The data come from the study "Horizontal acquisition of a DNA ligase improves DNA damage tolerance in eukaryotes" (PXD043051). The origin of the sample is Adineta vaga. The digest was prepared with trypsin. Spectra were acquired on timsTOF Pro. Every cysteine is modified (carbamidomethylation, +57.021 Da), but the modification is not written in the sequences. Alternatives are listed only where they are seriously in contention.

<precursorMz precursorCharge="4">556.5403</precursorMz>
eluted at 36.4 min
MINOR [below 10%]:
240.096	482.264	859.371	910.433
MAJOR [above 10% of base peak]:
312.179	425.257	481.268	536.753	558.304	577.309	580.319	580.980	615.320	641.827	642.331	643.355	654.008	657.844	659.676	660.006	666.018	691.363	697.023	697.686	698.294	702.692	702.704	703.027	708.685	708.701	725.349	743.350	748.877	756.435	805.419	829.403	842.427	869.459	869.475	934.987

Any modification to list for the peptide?
No modifications to list.

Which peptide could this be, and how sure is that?
VEQEKIDVENERDTLLHR
Estimated confidence: high, 99%

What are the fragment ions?
312.179 y2, 425.257 y3, 577.309 y9(2+), 641.827 y10(2+), 642.331 y10(2+) iso1, 691.363 y11(2+), 708.701 y17(3+), 748.877 y12(2+), 805.419 y13(2+), 842.427 b7, 869.459 y14(2+)

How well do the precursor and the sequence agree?
The theoretical m/z is 556.5396, which gives an error of +1.3 ppm.

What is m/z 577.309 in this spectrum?
The peak at m/z 577.309 is assigned to y9(2+), which represents the last 9 residues (NERDTLLHR), charge 2+.

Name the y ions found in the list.
y2, y3, y9, y10, y11, y12, y13, y14 and y17.